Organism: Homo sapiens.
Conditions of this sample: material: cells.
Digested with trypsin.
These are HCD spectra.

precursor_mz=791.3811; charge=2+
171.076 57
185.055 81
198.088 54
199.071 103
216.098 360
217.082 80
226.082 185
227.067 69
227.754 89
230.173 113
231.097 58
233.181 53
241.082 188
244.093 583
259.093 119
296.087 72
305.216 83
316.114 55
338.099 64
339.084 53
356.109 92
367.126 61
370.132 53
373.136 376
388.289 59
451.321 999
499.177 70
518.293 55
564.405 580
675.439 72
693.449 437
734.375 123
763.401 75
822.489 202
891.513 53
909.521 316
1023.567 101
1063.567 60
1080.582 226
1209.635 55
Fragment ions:
451.321: y1
564.405: y2
693.449: y3
822.489: y4
909.521: y5
1023.567: y6
1080.582: y7
1209.635: y8
244.093: b2
373.136: b3
675.439: y3-H2O
891.513: y5-H2O
1063.567: y7-NH3
226.082: b2-H2O
227.067: b2-NH3
356.109: b3-NH3
216.098: a2
199.071: internal-SE-H2O
217.082: internal-SE
231.097: internal-EE-CO
241.082: internal-EE-H2O
259.093: internal-EE
316.114: internal-EEG
305.216: cleaved tag
Proposed peptide: NEEEGNSEEIK[TMTpro] (99%)
Monoisotopic mass: 1580.7491 Da; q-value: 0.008; Species: Homo sapiens; Measured neutral mass: 1580.748 Da; Residues the ladder does not order: N1-E2